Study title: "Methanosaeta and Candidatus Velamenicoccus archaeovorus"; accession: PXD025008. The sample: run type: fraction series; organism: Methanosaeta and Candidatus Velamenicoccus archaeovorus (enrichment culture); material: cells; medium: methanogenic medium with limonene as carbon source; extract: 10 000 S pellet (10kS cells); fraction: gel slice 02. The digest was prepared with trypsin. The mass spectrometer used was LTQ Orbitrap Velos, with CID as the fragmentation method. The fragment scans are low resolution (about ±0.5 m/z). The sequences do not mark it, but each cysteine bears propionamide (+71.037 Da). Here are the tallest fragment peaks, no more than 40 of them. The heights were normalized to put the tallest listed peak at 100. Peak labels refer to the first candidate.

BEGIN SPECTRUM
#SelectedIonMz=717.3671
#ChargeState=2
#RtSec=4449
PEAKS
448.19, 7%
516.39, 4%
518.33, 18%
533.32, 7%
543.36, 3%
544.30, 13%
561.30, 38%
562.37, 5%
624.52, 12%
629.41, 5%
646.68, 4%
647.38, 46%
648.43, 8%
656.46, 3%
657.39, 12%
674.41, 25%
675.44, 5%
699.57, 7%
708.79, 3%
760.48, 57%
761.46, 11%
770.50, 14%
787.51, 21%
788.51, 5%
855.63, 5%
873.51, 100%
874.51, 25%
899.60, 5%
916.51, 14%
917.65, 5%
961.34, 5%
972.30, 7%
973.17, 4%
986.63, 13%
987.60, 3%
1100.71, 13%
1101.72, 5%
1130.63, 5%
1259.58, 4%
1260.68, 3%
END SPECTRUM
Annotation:
518.33: y4
647.38: y5
760.48: y6
873.51: y7
986.63: y8
1100.71: y9
624.52: y10++
448.19: b4
561.30: b5
674.41: b6
787.51: b7
916.51: b8
1130.63: b10
1259.58: b11
629.41: y5-H2O
855.63: y7-H2O
543.36: b5-H2O
544.30: b5-NH3
656.46: b6-H2O
657.39: b6-NH3
770.50: b7-NH3
899.60: b8-NH3
533.32: a5
562.37: b5 M+1
648.43: y5 M+1
675.44: b6 M+1
761.46: y6 M+1
788.51: b7 M+1
874.51: y7 M+1
917.65: b8 M+1
987.60: y8 M+1
1101.72: y9 M+1
1260.68: b11 M+1
Sequence: DAFNILIEDVER
Confidence: secure, 99%
Molecular formula: C63H100N16O22; Calculated monoisotopic mass: 1432.7198 Da; Precursor mass error: -0.1 ppm; Explained intensity: 94%; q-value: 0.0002; Observed mass: 1432.720 Da